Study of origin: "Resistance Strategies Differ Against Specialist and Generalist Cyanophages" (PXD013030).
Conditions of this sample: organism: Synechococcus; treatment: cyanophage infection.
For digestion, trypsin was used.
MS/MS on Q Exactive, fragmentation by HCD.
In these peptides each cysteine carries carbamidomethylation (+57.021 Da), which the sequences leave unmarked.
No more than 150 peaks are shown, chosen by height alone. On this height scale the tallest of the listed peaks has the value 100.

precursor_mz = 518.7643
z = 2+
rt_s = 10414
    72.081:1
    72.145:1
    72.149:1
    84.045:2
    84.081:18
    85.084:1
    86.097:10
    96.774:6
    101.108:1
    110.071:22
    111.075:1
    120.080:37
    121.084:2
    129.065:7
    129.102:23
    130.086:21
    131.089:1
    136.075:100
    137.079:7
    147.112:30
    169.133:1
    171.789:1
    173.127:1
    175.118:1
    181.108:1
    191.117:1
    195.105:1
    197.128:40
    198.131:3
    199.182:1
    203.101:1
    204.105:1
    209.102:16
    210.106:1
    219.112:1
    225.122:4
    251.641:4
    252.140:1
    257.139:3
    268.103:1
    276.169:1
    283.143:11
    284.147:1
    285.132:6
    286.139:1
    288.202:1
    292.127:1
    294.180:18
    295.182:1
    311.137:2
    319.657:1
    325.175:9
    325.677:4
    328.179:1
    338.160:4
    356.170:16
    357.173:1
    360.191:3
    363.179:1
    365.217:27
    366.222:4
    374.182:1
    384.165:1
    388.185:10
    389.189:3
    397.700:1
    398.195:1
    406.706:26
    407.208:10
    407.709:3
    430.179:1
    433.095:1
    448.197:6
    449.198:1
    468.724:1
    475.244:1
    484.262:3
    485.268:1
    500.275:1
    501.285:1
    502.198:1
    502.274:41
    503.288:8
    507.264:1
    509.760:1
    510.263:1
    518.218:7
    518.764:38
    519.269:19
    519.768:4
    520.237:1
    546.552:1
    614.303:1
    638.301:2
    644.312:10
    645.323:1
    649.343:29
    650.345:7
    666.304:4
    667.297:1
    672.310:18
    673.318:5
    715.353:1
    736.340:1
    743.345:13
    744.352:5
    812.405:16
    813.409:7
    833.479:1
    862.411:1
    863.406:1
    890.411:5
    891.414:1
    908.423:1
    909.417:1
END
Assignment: [-17.0265]-QIYFHAFK
How sure: 99%
Modified residues: cyclisation to pyroglutamate on the N-terminus | Calculated monoisotopic mass: 1035.5178 Da | Precursor mass error: -3.6 ppm | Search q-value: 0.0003 | Neutral mass: 1035.514 Da | Residues the ladder does not order: Q1-I2
Peak annotations: 84.045 -> a1; 84.081 -> imm(K-NH3); 85.084 -> imm(K-NH3) 13C; 86.097 -> imm(L/I); 101.108 -> imm(K); 110.071 -> imm(H); 111.075 -> imm(H) 13C; 120.080 -> imm(F); 121.084 -> imm(F) 13C; 129.102 -> y1-H2O; 130.086 -> y1-NH3; 131.089 -> y1-NH3 13C; 136.075 -> imm(Y); 137.079 -> imm(Y) 13C; 147.112 -> y1; 181.108 -> int(HA-CO); 191.117 -> int(AF-CO); 197.128 -> a2; 198.131 -> a2 13C; 209.102 -> int(HA); 210.106 -> int(HA) 13C; 219.112 -> int(AF); 225.122 -> b2; 251.641 -> y4 2+; 252.140 -> y4 2+ 13C; 257.139 -> int(FH-CO); 276.169 -> y2-H2O; 283.143 -> int(YF-CO); 284.147 -> int(YF-CO) 13C; 285.132 -> int(FH); 286.139 -> int(FH) 13C; 294.180 -> y2; 295.182 -> y2 13C; 311.137 -> int(YF); 325.175 -> y5 2+; 325.677 -> y5 2+ 13C; 356.170 -> int(FHA); 357.173 -> int(FHA) 13C; 360.191 -> a3; 365.217 -> y3; 366.222 -> y3 13C; 388.185 -> b3; 389.189 -> b3 13C; 398.195 -> y6-NH3 2+; 406.706 -> y6 2+; 407.208 -> y6 2+ 13C; 407.709 -> y6 2+ 13C2; 448.197 -> int(YFH); 449.198 -> int(YFH) 13C; 484.262 -> y4-H2O; 485.268 -> y4-H2O 13C; 502.274 -> y4; 509.760 -> prec-H2O 2+; 510.263 -> prec-H2O 2+ 13C; 518.764 -> prec 2+; 519.269 -> prec 2+ 13C; 519.768 -> prec 2+ 13C2; 644.312 -> a5; 649.343 -> y5; 650.345 -> y5 13C; 672.310 -> b5; 673.318 -> b5 13C; 715.353 -> a6; 743.345 -> b6; 744.352 -> b6 13C; 812.405 -> y6; 813.409 -> y6 13C; 890.411 -> b7; 891.414 -> b7 13C